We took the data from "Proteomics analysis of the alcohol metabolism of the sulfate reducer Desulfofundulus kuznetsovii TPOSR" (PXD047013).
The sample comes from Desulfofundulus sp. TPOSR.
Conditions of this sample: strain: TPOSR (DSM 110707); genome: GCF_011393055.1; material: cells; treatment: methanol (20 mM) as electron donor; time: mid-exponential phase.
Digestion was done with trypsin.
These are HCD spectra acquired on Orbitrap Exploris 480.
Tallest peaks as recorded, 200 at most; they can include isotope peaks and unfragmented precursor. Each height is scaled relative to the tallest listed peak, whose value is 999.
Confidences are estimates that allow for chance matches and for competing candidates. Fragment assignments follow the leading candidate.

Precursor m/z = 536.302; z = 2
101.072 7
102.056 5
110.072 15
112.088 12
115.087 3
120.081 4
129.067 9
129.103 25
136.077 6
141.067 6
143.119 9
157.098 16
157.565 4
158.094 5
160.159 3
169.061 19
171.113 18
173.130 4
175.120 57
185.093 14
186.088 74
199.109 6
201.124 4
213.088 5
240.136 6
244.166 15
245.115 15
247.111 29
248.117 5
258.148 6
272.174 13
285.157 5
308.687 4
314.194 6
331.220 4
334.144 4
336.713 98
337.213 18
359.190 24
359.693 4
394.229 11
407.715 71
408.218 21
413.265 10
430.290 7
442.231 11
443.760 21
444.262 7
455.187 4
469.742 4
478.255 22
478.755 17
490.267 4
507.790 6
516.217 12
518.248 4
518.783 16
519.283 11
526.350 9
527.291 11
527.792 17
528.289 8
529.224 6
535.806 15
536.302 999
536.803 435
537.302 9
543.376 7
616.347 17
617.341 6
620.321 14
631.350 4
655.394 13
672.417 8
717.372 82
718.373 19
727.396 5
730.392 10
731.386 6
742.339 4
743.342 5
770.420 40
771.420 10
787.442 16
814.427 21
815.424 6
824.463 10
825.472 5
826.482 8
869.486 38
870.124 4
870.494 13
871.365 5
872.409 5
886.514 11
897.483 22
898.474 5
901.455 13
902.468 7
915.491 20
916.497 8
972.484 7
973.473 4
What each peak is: y1 175.120 | y2 331.220 | y3 430.290 | y4 543.376 | y5 672.417 | y5++ 336.713 | y6 787.442 | y6++ 394.229 | y7 886.514 | y7++ 443.760 | y8++ 507.790 | b2 186.088 | b3 285.157 | b5 529.224 | b8 897.483 | y2-NH3 314.194 | y3-NH3 413.265 | y4-NH3 526.350 | y5-NH3 655.394 | y6-NH3 770.420 | y7-NH3 869.486 | b2-NH3 169.061 | a2 158.094 | precursor-H2O++ 527.291 | precursor-NH3++ 527.792 | precursor++ 536.302 | imm(Q) 101.072 | imm(E) 102.056 | imm(R-NH3) 112.088 | y5++ iso1 337.213 | y7++ iso1 444.262 | precursor-NH3++ iso1 528.289 | precursor++ iso1 536.803 | precursor++ iso2 537.302 | y6-NH3 iso1 771.420 | y7-NH3 iso1 870.494
Likeliest peptide: GQVDEIVRR (0.99)
Elemental formula: C44H78N16O15 | Calculated monoisotopic mass: 1070.5833 Da | Bonds covered: 8 of 8 | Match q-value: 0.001 | Cleavage: one end was not made by the enzyme | Stretches of unproven order: none